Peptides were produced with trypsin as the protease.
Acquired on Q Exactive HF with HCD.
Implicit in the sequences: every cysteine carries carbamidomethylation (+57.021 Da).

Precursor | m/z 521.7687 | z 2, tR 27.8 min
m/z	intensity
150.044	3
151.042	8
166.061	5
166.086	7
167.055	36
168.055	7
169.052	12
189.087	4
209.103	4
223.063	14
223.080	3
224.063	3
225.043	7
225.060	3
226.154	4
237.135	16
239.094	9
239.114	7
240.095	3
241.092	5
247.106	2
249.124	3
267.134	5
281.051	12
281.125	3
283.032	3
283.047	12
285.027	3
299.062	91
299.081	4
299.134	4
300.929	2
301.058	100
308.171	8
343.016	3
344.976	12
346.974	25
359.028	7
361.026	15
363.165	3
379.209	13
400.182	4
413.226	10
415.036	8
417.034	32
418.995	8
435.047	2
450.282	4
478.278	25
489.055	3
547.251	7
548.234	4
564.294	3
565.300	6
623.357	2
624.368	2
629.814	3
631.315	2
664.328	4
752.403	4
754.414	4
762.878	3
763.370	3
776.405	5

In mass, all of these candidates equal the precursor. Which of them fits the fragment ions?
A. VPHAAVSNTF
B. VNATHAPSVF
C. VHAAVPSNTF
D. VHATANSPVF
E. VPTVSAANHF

Answer: C (VHAAVPSNTF). Matched b and y ions by option: 3 for A, 1 for B, 8 for C, 3 for D and 1 for E.

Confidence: secure, 99%
Interpreted peaks: 166.086 = y1, 237.135 = b2, 249.124 = y2-H2O, 267.134 = y2, 308.171 = b3, 363.165 = y3-H2O, 379.209 = b4, 450.282 = a5, 478.278 = b5, 547.251 = y5-H2O, 548.234 = y5-NH3, 664.328 = y6, 776.405 = b8